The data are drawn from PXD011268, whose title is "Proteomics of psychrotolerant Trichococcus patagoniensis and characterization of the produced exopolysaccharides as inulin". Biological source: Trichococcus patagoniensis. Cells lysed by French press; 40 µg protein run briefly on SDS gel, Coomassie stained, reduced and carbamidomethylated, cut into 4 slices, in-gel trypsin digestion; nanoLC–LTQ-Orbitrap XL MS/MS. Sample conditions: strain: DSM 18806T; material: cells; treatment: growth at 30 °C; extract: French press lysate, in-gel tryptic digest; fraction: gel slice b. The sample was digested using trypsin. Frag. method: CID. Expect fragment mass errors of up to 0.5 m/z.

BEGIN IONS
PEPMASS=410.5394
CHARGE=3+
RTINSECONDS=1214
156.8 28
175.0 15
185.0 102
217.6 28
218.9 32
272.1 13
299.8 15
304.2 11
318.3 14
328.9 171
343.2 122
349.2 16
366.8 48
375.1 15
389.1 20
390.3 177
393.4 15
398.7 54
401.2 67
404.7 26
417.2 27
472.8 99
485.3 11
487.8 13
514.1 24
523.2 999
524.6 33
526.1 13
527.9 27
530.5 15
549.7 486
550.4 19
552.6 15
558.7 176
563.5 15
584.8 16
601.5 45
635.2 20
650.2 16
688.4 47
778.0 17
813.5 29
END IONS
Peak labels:
- y6, 813.5
- y7++ +M, 472.8
- y8++ +T, 523.2
- y9++ +A, 558.7
- b2 +LA, 185.0
- y8-H2O+++, 343.2
- y9-H2O++, 549.7
- prec-H2O+++, 404.7
Top candidate: LATMYSEMKR (confidence 99%)
Chemical formula: C52H88N14O16S2; Theoretical neutral mass: 1228.5944 Da; Precursor error: +1.6 ppm; Intensity explained: 65%; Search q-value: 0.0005